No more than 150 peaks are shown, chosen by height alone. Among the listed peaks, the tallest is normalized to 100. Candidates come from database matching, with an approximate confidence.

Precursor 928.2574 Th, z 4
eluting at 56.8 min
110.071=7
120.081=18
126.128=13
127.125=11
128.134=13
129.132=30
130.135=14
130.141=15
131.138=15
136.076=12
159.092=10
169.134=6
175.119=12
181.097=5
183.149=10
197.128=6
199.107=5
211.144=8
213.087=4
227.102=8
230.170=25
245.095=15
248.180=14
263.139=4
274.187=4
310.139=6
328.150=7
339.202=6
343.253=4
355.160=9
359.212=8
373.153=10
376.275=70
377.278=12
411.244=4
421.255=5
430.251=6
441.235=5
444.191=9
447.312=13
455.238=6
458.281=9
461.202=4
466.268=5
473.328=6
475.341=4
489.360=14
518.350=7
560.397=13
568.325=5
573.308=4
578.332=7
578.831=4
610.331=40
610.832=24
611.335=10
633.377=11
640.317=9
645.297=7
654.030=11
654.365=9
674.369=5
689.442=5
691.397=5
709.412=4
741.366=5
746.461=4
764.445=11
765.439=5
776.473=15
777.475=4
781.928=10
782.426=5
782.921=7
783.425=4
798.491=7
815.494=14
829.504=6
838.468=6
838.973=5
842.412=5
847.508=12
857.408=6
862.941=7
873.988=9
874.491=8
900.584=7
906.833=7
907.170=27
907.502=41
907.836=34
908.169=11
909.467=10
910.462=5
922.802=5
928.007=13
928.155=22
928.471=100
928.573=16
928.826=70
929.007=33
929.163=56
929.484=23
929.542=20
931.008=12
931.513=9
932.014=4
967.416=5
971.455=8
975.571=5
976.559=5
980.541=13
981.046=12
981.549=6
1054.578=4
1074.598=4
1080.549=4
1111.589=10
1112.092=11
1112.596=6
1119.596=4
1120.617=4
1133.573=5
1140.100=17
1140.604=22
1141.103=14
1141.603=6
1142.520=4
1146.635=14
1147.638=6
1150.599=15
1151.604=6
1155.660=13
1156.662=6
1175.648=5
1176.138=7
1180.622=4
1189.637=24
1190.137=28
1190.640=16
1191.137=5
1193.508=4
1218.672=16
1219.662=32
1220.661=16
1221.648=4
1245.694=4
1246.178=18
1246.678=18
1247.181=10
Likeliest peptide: [TMT6plex]-EAPFTLSDK[TMT6plex]DLANVFDGVIPM[Oxidation]QASEAIK[TMT6plex]
Confidence: confident, 99%
PTMs: a TMT 6/10/11-plex tag on the N-terminus, a TMT 6/10/11-plex tag on K9, oxidation on M21 and a TMT 6/10/11-plex tag on K28
Precursor error: +3.0 ppm
Explained intensity: 45%
Cleavages seen: 19 of 27
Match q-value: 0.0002
Labelled peaks:
376.275 → y1
489.360 → y2
560.397 → y3
689.442 → y4
776.473 → y5
847.508 → y6
975.571 → y7
1219.662 → y9
610.331 → y9++
359.212 → b1
430.251 → b2
674.369 → b4
781.928 → b10++
838.468 → b11++
873.988 → b12++
931.008 → b13++
980.541 → b14++
1111.589 → b16++
1140.100 → b17++
1189.637 → b18++
1246.178 → b19++
829.504 → y6-H2O
1155.660 → y9-CH4SO
578.332 → y9-CH4SO++
1180.622 → b18-H2O++
373.153 → int. PM[Oxidation]Q
444.191 → int. PM[Oxidation]QA
120.081 → immonium F
230.170 → cleaved tag
126.128 → reporter
127.125 → reporter
128.134 → reporter
129.132 → reporter
130.135 → reporter
130.141 → reporter
131.138 → reporter
377.278 → y1 isotope
578.831 → y9-CH4SO++ isotope
610.832 → y9++ isotope
611.335 → y9++ 2nd isotope
777.475 → y5 isotope
782.426 → b10++ isotope
782.921 → b10++ 2nd isotope
783.425 → b10++ 3rd isotope
838.973 → b11++ isotope
874.491 → b12++ isotope
931.513 → b13++ isotope
932.014 → b13++ 2nd isotope
981.046 → b14++ isotope
981.549 → b14++ 2nd isotope
1112.092 → b16++ isotope
1112.596 → b16++ 2nd isotope
1140.604 → b17++ isotope
1141.103 → b17++ 2nd isotope
1141.603 → b17++ 3rd isotope
1156.662 → y9-CH4SO isotope
1190.137 → b18++ isotope
1190.640 → b18++ 2nd isotope
1191.137 → b18++ 3rd isotope
1220.661 → y9 isotope
1246.678 → b19++ isotope
1247.181 → b19++ 2nd isotope

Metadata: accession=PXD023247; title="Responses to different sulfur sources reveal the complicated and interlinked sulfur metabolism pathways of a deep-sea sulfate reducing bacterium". Biological source: Oceanidesulfovibrio marinus. The sample: run type: fraction series; strain: CS1; material: cells. The proteins were cleaved with trypsin. Fragmentation by HCD; spectra measured on Q Exactive Plus.